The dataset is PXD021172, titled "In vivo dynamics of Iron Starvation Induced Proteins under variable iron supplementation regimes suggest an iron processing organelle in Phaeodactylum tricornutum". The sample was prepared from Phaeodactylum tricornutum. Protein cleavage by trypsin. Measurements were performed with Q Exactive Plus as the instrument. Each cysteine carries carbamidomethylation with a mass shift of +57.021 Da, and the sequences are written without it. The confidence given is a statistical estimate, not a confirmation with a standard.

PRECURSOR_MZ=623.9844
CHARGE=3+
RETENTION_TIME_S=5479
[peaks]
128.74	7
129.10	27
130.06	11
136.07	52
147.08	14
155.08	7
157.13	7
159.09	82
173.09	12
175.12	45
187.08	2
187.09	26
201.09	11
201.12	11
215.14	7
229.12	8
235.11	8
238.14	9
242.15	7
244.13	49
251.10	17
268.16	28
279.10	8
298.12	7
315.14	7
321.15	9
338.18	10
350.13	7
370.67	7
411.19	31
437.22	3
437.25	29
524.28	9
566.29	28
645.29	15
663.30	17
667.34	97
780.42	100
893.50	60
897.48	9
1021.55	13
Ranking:
* EAIDYAWQLLTEVYR (99%)
Molecular formula: C87H128N20O26 | Error: +0.3 ppm | Explained intensity: 74% | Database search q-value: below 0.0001 | Order taken from the database: E1-A2, I3-A6, W7-Q8
Labelled peaks: Y immonium 136.07 | W immonium 159.09 | a2 173.09 | y1 175.12 | b2 201.09 | internal ID-CO 201.12 | internal LT 215.14 | internal ID 229.12 | internal YA 235.11 | internal DY-CO 251.10 | internal DY 279.10 | internal WQ 315.14 | y2-NH3 321.15 | y2 338.18 | internal DYA 350.13 | b4-H2O 411.19 | y3 437.25 | y4 566.29 | b6-H2O 645.29 | b6 663.30 | y5 667.34 | y6 780.42 | y7 893.50